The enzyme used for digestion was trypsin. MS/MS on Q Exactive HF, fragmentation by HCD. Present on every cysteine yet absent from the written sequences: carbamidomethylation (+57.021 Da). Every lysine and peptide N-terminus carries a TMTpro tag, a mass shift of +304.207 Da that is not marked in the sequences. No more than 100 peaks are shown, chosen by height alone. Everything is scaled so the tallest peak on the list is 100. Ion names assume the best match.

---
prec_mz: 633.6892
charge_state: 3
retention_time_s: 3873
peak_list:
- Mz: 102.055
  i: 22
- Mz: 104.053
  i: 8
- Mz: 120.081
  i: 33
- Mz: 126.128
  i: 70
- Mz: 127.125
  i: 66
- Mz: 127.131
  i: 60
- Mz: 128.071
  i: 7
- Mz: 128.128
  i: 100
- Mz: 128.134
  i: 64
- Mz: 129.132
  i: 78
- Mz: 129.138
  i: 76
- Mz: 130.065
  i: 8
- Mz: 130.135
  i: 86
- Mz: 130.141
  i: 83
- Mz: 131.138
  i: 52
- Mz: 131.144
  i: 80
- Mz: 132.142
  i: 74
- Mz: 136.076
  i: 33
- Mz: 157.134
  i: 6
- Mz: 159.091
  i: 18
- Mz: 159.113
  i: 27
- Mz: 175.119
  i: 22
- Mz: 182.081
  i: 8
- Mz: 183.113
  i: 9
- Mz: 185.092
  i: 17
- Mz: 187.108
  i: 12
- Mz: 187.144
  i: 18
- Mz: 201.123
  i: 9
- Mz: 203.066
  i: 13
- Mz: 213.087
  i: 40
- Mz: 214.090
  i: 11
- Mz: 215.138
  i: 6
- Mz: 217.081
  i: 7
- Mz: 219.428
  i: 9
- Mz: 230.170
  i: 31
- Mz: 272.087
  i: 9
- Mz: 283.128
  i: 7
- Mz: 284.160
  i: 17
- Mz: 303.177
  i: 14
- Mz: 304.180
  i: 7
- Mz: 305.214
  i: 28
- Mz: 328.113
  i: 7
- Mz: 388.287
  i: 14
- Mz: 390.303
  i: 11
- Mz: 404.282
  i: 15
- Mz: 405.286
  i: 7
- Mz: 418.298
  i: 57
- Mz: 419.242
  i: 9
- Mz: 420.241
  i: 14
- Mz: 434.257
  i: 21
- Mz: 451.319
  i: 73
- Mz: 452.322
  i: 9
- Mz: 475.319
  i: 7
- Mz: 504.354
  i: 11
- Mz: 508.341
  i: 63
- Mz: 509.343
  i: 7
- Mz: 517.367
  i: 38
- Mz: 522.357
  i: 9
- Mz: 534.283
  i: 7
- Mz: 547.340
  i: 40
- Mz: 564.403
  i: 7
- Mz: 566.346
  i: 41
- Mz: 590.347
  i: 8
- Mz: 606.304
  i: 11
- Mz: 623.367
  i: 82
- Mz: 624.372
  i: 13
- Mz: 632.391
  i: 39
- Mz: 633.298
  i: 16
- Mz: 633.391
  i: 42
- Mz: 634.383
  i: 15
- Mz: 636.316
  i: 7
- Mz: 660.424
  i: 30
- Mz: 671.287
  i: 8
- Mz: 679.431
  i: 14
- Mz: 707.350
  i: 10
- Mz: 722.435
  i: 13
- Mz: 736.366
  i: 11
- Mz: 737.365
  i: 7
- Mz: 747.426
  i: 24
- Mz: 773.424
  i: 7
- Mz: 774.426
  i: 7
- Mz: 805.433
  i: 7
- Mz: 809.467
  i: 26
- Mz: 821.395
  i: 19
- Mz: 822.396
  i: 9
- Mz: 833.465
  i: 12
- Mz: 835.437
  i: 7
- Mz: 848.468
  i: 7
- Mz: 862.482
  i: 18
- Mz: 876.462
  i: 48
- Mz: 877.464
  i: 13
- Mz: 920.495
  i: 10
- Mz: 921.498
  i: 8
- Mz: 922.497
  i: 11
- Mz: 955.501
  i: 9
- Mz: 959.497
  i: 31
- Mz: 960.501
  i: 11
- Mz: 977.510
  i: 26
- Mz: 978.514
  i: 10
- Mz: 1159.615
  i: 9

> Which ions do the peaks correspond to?
y1+ +K: 451.319
y2+ +G: 508.341
y3+ +D: 623.367
y4+ +V: 722.435
y5+ +S: 809.467
b1+ +I: 418.298
b2+ +V: 517.367
b4+ +DN(+0.98): 747.426
b5+ +E: 876.462
b6+ +T: 977.510
b6-H2O+: 959.497
b8-H2O+: 1159.615
a1+: 390.303
a5+: 848.468
imm. E: 102.055
whole tag: 305.214
reporter: 126.128
reporter: 127.125
reporter: 127.131
reporter: 128.128
reporter: 128.134
reporter: 129.132
reporter: 129.138
reporter: 130.135
reporter: 130.141
reporter: 131.138
reporter: 131.144
reporter: 132.142
y1+ isotope: 452.322
y2+ isotope: 509.343
y3+ isotope: 624.372
b5+ isotope: 877.464
b6-H2O+ isotope: 960.501
b6+ isotope: 978.514

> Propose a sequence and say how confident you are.
IVDN(+0.98)ETISVDGK (98%)

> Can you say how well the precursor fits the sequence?
The deviation from the calculated m/z of 633.6904 is -1.9 ppm.

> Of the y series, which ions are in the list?
y1, y2, y3, y4 and y5.